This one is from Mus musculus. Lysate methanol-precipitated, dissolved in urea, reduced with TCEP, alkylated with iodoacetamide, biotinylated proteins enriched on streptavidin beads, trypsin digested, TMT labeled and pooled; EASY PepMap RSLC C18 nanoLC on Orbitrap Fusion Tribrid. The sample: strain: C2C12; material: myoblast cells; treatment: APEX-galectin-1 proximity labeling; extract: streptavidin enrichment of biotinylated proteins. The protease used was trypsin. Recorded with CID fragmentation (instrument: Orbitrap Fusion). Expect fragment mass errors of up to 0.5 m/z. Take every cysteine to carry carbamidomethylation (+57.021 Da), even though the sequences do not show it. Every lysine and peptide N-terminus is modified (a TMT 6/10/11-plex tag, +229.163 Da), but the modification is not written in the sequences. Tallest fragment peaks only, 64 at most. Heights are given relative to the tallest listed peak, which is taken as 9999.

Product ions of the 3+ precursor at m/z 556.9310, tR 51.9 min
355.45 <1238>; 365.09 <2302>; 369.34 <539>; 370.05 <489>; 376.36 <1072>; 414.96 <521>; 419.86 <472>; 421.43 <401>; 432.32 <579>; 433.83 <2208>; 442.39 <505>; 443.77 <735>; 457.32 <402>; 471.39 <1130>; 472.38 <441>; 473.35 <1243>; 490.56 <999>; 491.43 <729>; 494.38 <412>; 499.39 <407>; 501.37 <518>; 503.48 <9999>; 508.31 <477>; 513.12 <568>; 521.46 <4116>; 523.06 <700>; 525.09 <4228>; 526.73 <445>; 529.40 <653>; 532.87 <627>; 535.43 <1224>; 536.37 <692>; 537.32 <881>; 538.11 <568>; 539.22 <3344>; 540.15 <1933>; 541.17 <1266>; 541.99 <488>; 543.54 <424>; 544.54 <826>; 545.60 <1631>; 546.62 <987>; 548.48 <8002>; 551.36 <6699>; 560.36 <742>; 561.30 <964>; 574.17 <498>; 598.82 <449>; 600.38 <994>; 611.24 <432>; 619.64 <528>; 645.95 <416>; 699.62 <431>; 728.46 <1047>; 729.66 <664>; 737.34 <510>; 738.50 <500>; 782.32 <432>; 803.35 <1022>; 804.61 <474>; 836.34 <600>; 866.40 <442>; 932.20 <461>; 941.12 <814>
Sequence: LPCHENQECPR
ID confidence: 95%
Modifications: only the fixed ones
Elemental formula: C65[13C]4H110N21[15N]O22S2
Precursor error: +0.0 ppm
Intensity explained: 18%
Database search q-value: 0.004
From protein: Isoform C of Fibulin-1 (Fbln1, Q08879-2)
Observed mass: 1667.771 Da
Order not fixed by the main ion series: L1-C3, N6-Q7, C9-R11
Marked peaks:
355.45 <1238> (?); 365.09 <2302> (?); 369.34 <539> (?); 370.05 <489> (?); 376.36 <1072> (?); 414.96 <521> (?); 419.86 <472> (?); 421.43 <401> (?); 432.32 <579> (y3); 433.83 <2208> (b5²⁺); 442.39 <505> (?); 443.77 <735> (?); 457.32 <402> (?); 471.39 <1130> (?); 472.38 <441> (?); 473.35 <1243> (?); 490.56 <999> (?); 491.43 <729> (?); 494.38 <412> (?); 499.39 <407> (?); 501.37 <518> (?); 503.48 <9999> (?); 508.31 <477> (?); 513.12 <568> (?); 521.46 <4116> (?); 523.06 <700> (?); 525.09 <4228> (?); 526.73 <445> (?); 529.40 <653> (?); 532.87 <627> (?); 535.43 <1224> (y8²⁺); 536.37 <692> (?); 537.32 <881> (?); 538.11 <568> (?); 539.22 <3344> (?); 540.15 <1933> (?); 541.17 <1266> (?); 541.99 <488> (?); 543.54 <424> (?); 544.54 <826> (?); 545.60 <1631> (?); 546.62 <987> (?); 548.48 <8002> (?); 551.36 <6699> (precursor-H2O³⁺); 560.36 <742> (?); 561.30 <964> (y4); 574.17 <498> (?); 598.82 <449> (?); 600.38 <994> (b3); 611.24 <432> (?); 619.64 <528> (?); 645.95 <416> (?); 699.62 <431> (?); 728.46 <1047> (?); 729.66 <664> (?); 737.34 <510> (b4); 738.50 <500> (?); 782.32 <432> (?); 803.35 <1022> (y6); 804.61 <474> (?); 836.34 <600> (?); 866.40 <442> (b5); 932.20 <461> (?); 941.12 <814> (?)